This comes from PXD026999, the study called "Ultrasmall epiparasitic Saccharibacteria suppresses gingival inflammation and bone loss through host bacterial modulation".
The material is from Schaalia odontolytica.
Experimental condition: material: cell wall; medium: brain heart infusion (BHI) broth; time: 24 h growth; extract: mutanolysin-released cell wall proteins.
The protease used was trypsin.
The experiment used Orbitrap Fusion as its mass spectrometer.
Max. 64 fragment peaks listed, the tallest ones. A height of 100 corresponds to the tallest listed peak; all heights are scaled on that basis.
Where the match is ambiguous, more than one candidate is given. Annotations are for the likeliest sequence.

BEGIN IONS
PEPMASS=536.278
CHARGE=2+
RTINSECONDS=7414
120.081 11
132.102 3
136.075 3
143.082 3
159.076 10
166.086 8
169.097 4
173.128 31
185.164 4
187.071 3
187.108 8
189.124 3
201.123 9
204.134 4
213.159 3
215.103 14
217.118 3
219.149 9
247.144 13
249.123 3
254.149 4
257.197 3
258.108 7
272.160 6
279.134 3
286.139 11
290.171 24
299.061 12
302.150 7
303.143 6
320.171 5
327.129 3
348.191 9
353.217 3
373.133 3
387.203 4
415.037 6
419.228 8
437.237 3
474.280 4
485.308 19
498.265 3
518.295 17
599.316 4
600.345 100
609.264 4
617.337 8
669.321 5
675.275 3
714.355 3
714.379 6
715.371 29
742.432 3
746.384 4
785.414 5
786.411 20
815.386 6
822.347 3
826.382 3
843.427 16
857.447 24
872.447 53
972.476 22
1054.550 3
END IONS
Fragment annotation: 600.345 y6, 715.371 y7 +D, 786.411 y8 +A, 857.447 y9 +A, 972.476 y10 +D, 215.103 b2 +VD, 286.139 b3 +A, 187.108 a2, 258.108 internal DAA, 373.133 internal DAAD
Sequence: VDAADPAASVR (90%)
Modifications: none
Calculated monoisotopic mass: 1070.5356 Da
Residues whose order the peaks leave open: P6-R11